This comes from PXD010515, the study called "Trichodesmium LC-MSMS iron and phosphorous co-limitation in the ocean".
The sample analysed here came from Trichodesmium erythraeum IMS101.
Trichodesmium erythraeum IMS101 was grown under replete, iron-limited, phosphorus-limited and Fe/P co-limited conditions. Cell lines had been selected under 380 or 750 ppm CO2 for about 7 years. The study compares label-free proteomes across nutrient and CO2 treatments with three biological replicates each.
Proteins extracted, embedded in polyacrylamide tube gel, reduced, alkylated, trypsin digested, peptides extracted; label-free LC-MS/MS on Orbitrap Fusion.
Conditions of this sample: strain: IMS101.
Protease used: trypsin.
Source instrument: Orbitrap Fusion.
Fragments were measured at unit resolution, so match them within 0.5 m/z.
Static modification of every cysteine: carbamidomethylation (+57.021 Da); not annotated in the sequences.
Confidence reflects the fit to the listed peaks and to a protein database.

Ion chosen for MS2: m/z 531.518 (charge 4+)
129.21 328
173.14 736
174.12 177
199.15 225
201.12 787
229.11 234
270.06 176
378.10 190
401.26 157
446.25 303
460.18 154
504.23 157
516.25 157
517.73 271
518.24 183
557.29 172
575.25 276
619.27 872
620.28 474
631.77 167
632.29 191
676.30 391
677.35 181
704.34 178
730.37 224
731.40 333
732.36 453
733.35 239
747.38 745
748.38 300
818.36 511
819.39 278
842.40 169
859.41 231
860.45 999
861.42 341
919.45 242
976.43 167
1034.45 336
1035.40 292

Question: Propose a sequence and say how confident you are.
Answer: KIFDDLEDIDTAATEGNKK, 99%

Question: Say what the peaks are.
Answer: y4 (446.25), y5 (575.25), y6 (676.30), y7 (747.38), y8 (818.36), y9 (919.45), y9^2+ (460.18), y10 (1034.45), y10^2+ (517.73), y12^2+ (632.29), b4 (504.23), b5 (619.27), b6 (732.36), b8 (976.43), y5-H2O (557.29), y7-NH3 (730.37), a6 (704.34), y6 iso1 (677.35), b6 iso1 (733.35), y7 iso1 (748.38), y8 iso1 (819.39)